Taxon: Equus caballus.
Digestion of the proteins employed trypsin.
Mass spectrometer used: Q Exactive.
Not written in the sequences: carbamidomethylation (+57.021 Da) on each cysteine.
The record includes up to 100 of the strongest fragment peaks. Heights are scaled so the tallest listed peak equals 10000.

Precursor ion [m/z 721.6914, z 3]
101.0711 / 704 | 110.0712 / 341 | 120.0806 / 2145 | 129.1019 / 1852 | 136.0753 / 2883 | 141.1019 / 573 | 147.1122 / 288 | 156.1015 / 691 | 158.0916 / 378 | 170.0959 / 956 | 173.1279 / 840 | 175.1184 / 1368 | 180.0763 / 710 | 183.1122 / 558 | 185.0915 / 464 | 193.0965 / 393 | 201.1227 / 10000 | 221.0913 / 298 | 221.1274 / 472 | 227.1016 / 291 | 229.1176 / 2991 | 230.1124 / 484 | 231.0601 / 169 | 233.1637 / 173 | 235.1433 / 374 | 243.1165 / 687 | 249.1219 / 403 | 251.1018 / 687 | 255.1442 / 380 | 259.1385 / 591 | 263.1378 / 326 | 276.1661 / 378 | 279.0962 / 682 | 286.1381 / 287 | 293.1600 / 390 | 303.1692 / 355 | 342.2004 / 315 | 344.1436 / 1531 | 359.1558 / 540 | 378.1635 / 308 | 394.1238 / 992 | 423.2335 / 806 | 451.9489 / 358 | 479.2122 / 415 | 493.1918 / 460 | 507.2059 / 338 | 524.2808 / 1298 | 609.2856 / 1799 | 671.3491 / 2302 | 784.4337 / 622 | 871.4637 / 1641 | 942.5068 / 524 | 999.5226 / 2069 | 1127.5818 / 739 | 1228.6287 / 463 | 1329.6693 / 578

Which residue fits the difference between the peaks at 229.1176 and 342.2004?
The residue matching the gap of 113.0828 is leucine or isoleucine (L/I), residue mass 113.0841.

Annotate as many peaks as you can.
175.12 -> y1 +R, 276.17 -> y2 +T, 423.23 -> y3 +F, 524.28 -> y4 +T, 671.35 -> y5 +F, 784.43 -> y6 +L, 871.46 -> y7 +S, 942.51 -> y8 +A, 999.52 -> y9 +G, 1127.58 -> y10 +Q, 1228.63 -> y11 +T, 1329.67 -> y12 +T, 229.12 -> b2 +DI, 342.20 -> b3 +L, 158.09 -> y1-NH3, 259.14 -> y2-NH3, 201.12 -> a2, 221.13 -> int FT-CO, 230.11 -> int TQ, 231.06 -> int DD, 235.14 -> int YV-CO, 249.12 -> int FT, 251.10 -> int DY-CO, 263.14 -> int YV, 279.10 -> int DY, 344.14 -> int LDD, 378.16 -> int DYV, 394.12 -> int DDY, 479.21 -> int DYVT, 493.19 -> int DDYV, 507.21 -> int LDDY, 101.07 -> imm(Q), 120.08 -> imm(F), 136.08 -> imm(Y)

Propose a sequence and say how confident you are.
DILDDYVTTQGASLFTFTR
Confidence in the match: 99%

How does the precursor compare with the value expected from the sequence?
m/z (calc) = 721.6917; error = -0.4 ppm.

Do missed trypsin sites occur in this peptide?
Zero missed sites.

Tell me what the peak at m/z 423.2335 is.
Assignment for m/z 423.2335: y3, i.e. the last 3 residues (FTR), charge 1+.

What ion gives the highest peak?
At m/z 201.1227 the ion is a2, which denotes the first 2 residues (DI), charge 1+, minus CO.